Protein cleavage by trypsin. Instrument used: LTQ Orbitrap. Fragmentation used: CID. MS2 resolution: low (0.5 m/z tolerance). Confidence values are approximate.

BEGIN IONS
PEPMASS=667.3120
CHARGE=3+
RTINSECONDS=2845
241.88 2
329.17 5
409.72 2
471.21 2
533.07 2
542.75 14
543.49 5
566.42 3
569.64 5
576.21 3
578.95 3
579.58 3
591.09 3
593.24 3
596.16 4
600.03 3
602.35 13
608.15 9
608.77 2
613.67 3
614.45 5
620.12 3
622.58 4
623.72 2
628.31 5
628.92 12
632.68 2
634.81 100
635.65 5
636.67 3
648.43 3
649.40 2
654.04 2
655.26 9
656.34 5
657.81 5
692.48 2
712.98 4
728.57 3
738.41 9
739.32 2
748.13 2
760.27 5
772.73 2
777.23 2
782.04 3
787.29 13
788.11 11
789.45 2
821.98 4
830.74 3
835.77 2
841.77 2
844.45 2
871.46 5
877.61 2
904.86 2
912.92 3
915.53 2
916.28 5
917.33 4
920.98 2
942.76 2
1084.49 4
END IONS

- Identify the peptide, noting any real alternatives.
    MKS(ph)PS(ph)PKPGGLLAQLC(cam)R (confidence 99%)

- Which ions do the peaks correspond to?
  329.17 b3-H3PO4
409.72 b7-H3PO4²⁺
542.75 y10²⁺
576.21 y4
593.24 b5-H3PO4
628.31 b12-H3PO4²⁺
634.81 precursor-H3PO4³⁺
655.26 y12²⁺
712.98 b13²⁺
738.41 y14-H3PO4²⁺
760.27 y6
787.29 y14²⁺
821.98 y15-H3PO4²⁺
916.28 b7
917.33 b7 13C
1084.49 y10